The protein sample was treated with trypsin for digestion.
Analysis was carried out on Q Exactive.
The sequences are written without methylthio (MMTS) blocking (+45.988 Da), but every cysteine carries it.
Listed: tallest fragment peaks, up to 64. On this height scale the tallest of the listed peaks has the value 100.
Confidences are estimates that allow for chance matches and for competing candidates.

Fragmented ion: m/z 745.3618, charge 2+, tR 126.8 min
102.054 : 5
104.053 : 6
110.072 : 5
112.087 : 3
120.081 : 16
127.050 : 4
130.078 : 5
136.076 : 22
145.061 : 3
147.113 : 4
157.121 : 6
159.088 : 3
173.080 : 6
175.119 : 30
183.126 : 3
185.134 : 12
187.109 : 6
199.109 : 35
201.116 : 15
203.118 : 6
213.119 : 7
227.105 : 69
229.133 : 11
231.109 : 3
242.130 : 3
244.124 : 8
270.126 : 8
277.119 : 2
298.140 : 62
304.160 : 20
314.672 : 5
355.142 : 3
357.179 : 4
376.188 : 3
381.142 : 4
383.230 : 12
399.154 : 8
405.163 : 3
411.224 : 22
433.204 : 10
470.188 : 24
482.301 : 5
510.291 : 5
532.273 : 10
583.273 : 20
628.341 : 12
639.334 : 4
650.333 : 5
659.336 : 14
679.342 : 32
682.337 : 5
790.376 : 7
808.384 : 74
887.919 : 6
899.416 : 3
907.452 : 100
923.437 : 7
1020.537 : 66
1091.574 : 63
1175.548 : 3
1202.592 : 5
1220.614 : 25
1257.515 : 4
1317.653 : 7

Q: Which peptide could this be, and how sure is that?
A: GDPEALVEFVEER, very strong

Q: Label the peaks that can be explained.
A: immonium E (102.054), immonium R-17 (112.087), immonium F (120.081), a2 (145.061), y1 (175.119), PE-28 internal (199.109), PE internal (227.105), EF internal (277.119), PEA internal (298.140), y2 (304.160), VEF internal (376.188), b4-18 (381.142), b4 (399.154), PEAL internal (411.224), y3 (433.204), b5 (470.188), PEALV internal (510.291), y4 (532.273), b6 (583.273), PEALVE internal (639.334), y11-18^2 (650.333), y11^2 (659.336), y5 (679.342), b7 (682.337), y6-18 (790.376), y6 (808.384), y7 (907.452), y8 (1020.537), y9 (1091.574), y10 (1220.614)

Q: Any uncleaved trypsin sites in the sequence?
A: It has none.

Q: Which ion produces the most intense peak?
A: The peak at m/z 907.452 is the ion y7, which here means the last 7 residues (VEFVEER), charge 1+.

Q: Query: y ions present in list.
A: y1, y2, y3, y4, y5, y6, y7, y8, y9, y10 and y11.

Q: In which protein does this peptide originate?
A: Methylthioribose-1-phosphate isomerase (MRI1, A0A8V0XJU7), residues 84 to 96.